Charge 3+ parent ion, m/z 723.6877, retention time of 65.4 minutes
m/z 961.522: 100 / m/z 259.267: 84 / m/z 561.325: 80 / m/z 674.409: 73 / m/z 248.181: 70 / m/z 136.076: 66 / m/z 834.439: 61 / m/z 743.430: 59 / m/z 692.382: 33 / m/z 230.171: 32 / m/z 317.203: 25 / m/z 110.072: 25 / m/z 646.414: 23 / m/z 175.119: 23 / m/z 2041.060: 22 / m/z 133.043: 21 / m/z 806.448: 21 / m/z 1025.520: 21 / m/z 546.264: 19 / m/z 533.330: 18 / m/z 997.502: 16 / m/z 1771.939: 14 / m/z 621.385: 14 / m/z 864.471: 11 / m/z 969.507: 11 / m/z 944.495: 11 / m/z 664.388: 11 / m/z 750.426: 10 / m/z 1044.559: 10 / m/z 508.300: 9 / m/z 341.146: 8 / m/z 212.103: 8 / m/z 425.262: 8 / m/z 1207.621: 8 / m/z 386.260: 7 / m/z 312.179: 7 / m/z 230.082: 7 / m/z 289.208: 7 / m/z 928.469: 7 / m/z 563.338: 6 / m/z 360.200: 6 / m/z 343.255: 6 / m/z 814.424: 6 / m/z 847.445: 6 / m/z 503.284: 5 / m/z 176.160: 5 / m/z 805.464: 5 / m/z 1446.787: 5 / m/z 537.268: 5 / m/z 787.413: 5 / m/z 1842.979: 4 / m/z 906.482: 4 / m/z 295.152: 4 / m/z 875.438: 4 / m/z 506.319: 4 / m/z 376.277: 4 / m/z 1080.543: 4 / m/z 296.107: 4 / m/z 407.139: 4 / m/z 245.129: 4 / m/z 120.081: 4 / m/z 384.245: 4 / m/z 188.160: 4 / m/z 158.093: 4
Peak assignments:
- immonium H, 110.072
- immonium F, 120.081
- immonium C(cam), 133.043
- immonium Y, 136.076
- y(1)-NH3, 158.093
- y(1), 175.119
- tag ion, 230.171
- a(1), 289.208
- y(2)-NH3, 295.152
- y(2), 312.179
- b(1), 317.203
- int. PNE, 341.146
- a(2), 386.260
- y(3), 425.262
- y(4)-CH4SO, 508.300
- a(3), 533.330
- b(3), 561.325
- y(5)-CH4SO, 621.385
- a(4), 646.414
- b(4), 674.409
- y(6)-CH4SO, 750.426
- a(5), 806.448
- y(6), 814.424
- b(5), 834.439
- y(7)-CH4SO, 864.471
- y(7), 928.469
- y(8)-CH4SO, 961.522
- a(6), 969.507
- b(6), 997.502
- y(8), 1025.520
- b(7)-CH4SO, 1080.543
Hits: {"[TMT6plex]-SPFIC[Carbamidomethyl]YM[Oxidation]PNELM[Oxidation]IHR": 0.99}
Elemental formula: C93[13C]4H150N23[15N]O26S3
Calculated monoisotopic mass: 2168.0420 Da
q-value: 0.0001
Protein: Uncharacterized protein YqeH (yqeH, P54453)
Protein's organism: Bacillus subtilis
Neutral mass: 2168.041 Da
Order not shown by the fragments: P2-F3, E10-M12

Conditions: The biological material was derived from Bacillus subtilis PY79. Conditions of this sample: strain: PY79; material: mature spores; extract: high pH reversed-phase peptide fraction; fraction: 6. Enzymatic digestion was performed using trypsin. The peptides were measured on Orbitrap Fusion.